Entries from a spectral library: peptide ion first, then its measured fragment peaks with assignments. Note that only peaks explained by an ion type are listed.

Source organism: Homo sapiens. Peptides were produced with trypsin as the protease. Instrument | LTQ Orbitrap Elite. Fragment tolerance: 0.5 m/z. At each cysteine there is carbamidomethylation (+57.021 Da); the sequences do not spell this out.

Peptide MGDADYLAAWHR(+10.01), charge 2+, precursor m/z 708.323
304.1,9 [b3]
322.1,12 [y2]
375.1,4 [b4]
472.2,10 [b5-H2O]
490.1,13 [b5]
508.3,34 [y3]
509.2,10 [y3 M+1]
556.9,26 [y9 2+]
579.3,44 [y4]
580.2,13 [y4 M+1]
643.3,24 [y11 2+]
650.4,67 [y5]
699.0,100 [prec-H2O 2+]
763.4,40 [y6]
764.4,15 [y6 M+1]
766.2,14 [b7]
837.3,9 [b8]
908.3,13 [b9]
926.5,38 [y7]
927.5,15 [y7 M+1]
1041.5,23 [y8]
1042.6,8 [y8 M+1]
1076.5,3 [b10-H2O]
1112.5,3 [y9]
1231.4,7 [b11]
1284.5,3 [y11]
Probability correct: 99%

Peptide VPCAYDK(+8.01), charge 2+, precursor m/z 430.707
155.2,2 [y1]
169.1,3 [a2]
197.1,3 [b2]
332.7,6 [y5 2+]
381.2,100 [y6 2+]
421.4,57 [prec-H2O 2+]
504.3,4 [y4]
646.3,7 [y5-H2O]
664.3,16 [y5]
706.3,5 [b6]
761.4,16 [y6]
762.2,1 [y6 M+1]
Probability correct: 95%